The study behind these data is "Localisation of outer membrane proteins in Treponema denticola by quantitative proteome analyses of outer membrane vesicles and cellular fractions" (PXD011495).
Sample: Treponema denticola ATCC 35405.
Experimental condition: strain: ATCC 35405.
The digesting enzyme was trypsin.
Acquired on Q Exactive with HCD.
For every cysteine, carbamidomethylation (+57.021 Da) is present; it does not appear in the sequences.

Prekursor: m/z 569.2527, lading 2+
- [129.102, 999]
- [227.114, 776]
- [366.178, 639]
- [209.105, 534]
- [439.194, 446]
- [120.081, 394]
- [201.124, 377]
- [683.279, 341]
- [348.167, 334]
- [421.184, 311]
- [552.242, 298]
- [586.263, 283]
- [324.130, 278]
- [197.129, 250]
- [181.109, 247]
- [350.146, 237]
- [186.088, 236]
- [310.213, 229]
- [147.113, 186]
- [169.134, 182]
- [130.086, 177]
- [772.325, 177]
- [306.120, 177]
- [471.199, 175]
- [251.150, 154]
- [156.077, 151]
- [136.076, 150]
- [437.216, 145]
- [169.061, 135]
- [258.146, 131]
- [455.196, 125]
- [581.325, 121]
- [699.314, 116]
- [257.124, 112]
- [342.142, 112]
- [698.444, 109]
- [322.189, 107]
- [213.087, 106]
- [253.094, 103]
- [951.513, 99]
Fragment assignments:
| m/z | ion |
|---|---|
| 227.114 | y2 |
| 366.178 | b3 |
| 209.105 | y2-H2O |
| 439.194 | y4 |
| 120.081 | imm(F) |
| 201.124 | a2 |
| 683.279 | y6-H2O |
| 348.167 | b3-H2O |
| 421.184 | y4-H2O |
| 552.242 | b5 |
| 586.263 | y5 |
| 324.130 | y3-H2O |
| 350.146 | int PDH |
| 772.325 | y7 |
| 471.199 | int HADF |
| 251.150 | int LH |
| 437.216 | b4 |
| 455.196 | y8^2 |
| 699.314 | b6 |
| 342.142 | y3 |
| 322.189 | int LHA |
| 213.087 | int PD |
| 253.094 | int DH |
Peptide call: DLHADFPDHA (prob. 99%)
Formula: C50H68N14O17; Precursor error: +1.9 ppm; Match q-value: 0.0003; From protein: Glutamate mutase sigma subunit (glmS, P61191); Location: 130-139